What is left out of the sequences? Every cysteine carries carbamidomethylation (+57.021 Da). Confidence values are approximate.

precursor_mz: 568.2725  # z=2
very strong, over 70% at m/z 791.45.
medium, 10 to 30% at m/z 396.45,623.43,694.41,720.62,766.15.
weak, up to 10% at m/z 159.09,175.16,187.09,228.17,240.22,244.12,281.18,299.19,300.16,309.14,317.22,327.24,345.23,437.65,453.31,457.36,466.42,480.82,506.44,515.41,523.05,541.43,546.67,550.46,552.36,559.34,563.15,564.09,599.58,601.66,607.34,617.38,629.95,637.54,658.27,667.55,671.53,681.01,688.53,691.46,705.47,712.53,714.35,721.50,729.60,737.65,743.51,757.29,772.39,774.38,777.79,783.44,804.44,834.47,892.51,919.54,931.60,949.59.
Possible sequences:
1) ADGTPAAVYDR	99%
Precursor error: -0.1 ppm
Matched intensity: 57%
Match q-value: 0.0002
Residues whose order the peaks leave open: A1-D2, Y9-D10
Interpreted peaks:
- 159.09: a_2
- 175.16: y_1
- 187.09: b_2
- 244.12: b_3
- 317.22: a_4
- 327.24: b_4-H2O
- 345.23: b_4
- 396.45: y_7^2
- 453.31: y_3
- 552.36: y_4
- 559.34: prec-H2O^2
- 623.43: y_5
- 694.41: y_6
- 791.45: y_7
- 892.51: y_8
- 931.60: y_9-H2O
- 949.59: y_9

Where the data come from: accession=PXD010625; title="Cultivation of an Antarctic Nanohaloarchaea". Sample conditions: run type: fraction series; organism: Candidatus Nanohaloarchaeum antarcticus with Halorubrum lacusprofundi (enrichment co-culture); material: cells (whole cell protein extract); extract: SDS-PAGE gel slice, in-gel trypsin digest; fraction: gel slice 52-95 kDa. Digestion: trypsin. MS/MS acquired on Orbitrap Fusion Lumos. Expect fragment mass errors of up to 0.5 m/z.